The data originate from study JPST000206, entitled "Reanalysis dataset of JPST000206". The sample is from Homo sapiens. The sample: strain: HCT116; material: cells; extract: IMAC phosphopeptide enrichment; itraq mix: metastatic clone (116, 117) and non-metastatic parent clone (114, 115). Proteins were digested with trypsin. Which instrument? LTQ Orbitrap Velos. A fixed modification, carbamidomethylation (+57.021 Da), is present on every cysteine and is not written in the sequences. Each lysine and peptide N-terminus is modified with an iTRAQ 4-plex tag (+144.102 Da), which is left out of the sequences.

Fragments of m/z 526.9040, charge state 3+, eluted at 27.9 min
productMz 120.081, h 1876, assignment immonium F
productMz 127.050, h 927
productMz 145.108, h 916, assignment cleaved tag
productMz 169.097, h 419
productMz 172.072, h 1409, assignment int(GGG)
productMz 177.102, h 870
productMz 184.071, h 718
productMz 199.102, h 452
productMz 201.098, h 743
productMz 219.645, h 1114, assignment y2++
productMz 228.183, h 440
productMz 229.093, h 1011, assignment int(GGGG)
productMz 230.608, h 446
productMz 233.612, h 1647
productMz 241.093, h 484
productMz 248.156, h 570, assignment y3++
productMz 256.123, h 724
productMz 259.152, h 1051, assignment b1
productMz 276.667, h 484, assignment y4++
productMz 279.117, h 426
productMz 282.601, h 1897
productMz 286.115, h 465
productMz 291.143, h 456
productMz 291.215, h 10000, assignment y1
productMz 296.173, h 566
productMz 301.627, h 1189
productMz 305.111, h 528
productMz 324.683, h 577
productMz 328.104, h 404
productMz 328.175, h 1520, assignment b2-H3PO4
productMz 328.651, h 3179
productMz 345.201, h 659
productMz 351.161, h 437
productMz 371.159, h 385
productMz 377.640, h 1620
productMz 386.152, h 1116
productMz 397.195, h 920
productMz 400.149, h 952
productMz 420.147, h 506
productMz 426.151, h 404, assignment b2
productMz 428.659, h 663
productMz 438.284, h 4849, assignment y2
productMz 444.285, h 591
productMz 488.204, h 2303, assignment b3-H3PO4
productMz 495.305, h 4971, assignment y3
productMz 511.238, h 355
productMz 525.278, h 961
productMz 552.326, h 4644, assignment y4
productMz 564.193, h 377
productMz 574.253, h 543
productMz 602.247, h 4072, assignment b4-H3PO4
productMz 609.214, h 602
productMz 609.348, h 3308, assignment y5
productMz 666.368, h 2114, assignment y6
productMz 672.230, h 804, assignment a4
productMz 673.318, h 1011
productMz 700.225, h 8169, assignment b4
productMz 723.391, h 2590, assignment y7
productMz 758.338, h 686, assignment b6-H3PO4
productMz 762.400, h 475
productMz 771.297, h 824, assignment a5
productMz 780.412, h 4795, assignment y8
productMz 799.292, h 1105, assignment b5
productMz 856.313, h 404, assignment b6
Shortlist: {"NS[+79.9663]CNVGGGGGGFK": "high"}
PTMs: phosphorylation on S2 | Molecular formula: C56[13C]6H100N19[15N]2O23PS | Precursor error: +0.0 ppm | Matched intensity: 69% | Cleavages seen: 11 of 12 | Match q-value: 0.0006 | Source protein: 7SK snRNA methylphosphate capping enzyme (MEPCE, Q7L2J0) | Protein positions: 151-163 | Observed mass: 1577.690 Da | Residues the ladder does not order: C3-N4